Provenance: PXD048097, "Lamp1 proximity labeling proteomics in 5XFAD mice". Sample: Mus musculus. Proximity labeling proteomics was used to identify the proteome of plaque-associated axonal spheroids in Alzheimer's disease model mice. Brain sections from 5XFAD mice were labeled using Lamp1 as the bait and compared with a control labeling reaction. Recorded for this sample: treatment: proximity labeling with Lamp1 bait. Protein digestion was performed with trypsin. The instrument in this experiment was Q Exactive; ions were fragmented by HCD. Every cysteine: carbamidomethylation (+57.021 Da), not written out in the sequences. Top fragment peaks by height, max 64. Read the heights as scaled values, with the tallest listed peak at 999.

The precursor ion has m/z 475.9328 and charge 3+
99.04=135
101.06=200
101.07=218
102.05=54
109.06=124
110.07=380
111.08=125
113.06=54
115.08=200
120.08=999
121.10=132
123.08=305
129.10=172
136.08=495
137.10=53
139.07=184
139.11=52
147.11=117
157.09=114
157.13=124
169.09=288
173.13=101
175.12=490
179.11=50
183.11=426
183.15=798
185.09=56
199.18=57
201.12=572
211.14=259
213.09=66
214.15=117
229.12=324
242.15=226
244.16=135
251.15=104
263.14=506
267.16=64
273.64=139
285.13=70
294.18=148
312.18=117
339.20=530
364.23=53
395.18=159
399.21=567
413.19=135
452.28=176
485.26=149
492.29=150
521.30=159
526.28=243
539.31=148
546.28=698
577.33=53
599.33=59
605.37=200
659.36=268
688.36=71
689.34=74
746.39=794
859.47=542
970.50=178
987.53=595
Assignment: LDPIQLSIFSHR, very high
PTMs: none
Intensity explained: 62%
Bonds covered: 9 of 11
Species: Mus musculus
Identified fragments:
101.07 → immonium Q
110.07 → immonium H
120.08 → immonium F
175.12 → y1
183.15 → internal PI-CO
185.09 → internal DP-CO
201.12 → a2
211.14 → internal PI
213.09 → internal DP
214.15 → internal IQ-CO
229.12 → b2
242.15 → internal IQ
273.64 → y4 2+
312.18 → y2
339.20 → internal PIQ
399.21 → y3
452.28 → internal PIQL
485.26 → y8-H2O 2+
539.31 → internal PIQLS
546.28 → y4
599.33 → y10 2+
659.36 → y5
746.39 → y6
859.47 → y7
970.50 → y8-NH3
987.53 → y8